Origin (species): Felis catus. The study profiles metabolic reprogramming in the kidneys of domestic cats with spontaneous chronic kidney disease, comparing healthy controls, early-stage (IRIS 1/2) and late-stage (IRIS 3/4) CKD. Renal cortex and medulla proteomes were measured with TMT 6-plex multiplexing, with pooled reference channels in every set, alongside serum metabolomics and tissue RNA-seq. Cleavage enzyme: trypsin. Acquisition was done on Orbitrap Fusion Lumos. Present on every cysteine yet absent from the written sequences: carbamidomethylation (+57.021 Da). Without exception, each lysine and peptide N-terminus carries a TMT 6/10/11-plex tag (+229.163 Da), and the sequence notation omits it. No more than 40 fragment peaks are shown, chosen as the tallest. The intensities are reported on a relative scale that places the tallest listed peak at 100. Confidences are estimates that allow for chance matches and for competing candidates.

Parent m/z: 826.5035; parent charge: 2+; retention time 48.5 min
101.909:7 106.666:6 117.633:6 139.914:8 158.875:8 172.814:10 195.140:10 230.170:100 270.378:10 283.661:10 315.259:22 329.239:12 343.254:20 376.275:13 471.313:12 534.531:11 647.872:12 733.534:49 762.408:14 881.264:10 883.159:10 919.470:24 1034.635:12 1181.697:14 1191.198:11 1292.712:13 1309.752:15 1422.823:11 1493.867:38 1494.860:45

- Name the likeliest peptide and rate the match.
  IQFEGDKK
ID confidence: very strong
Next best: none close

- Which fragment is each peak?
  230.170 is whole tag; 315.259 is a1; 343.254 is b1; 376.275 is y1; 471.313 is b2; 733.534 is y2; 919.470 is b6; 1181.697 is y6; 1309.752 is y7

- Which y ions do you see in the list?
  y1, y2, y6 and y7.

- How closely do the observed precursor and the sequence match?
  Calculated m/z: 826.5029; error: +0.7 ppm.